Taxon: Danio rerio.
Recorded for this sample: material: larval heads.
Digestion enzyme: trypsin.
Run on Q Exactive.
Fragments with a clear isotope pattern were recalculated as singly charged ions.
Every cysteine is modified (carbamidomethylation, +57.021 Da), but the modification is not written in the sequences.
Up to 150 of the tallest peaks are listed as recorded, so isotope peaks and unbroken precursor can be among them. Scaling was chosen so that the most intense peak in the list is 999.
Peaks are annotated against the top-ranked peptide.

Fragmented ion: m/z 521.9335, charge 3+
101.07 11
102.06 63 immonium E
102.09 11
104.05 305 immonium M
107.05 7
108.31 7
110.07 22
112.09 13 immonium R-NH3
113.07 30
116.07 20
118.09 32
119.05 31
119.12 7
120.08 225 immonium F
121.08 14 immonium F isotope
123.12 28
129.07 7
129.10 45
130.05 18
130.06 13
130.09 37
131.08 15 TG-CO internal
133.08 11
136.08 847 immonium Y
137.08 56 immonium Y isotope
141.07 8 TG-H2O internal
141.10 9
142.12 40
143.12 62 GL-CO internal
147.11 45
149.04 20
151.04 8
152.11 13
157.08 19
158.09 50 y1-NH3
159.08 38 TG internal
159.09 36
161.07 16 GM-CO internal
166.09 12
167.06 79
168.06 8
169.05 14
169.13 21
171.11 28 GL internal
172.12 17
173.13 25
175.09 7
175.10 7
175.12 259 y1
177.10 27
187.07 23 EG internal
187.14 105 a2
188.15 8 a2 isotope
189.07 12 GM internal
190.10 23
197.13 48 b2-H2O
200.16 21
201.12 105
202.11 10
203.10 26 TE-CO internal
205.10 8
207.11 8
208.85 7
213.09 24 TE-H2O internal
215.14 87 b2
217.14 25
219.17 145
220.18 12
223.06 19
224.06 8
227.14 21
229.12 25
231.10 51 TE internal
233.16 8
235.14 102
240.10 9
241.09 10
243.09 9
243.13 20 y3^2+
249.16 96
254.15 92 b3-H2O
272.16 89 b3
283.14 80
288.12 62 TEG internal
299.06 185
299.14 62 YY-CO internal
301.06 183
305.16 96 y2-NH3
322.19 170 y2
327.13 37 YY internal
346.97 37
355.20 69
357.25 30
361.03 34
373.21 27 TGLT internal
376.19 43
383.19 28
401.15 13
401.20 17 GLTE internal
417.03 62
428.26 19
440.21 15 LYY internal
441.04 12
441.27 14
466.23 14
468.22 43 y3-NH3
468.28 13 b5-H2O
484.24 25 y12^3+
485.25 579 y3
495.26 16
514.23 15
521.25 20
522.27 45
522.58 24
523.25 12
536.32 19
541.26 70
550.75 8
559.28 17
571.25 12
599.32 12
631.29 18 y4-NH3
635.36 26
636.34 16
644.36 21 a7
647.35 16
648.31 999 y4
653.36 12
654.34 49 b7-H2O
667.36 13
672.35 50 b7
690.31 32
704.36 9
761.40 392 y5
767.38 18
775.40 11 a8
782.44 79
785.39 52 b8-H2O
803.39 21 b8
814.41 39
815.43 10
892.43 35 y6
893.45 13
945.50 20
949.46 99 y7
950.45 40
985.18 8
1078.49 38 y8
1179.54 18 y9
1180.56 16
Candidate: ITGLTEGMLYYFR (prob. 99%)
Calculated monoisotopic mass: 1562.7803 Da
Mass error: -1.0 ppm
Share of listed intensity explained: 66%
Bond coverage: 12 of 12
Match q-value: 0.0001
Source protein: Titin isoform X1 (ttn.1, A0AC58GHJ4)
Neutral mass: 1562.779 Da
Residues the ladder does not order: none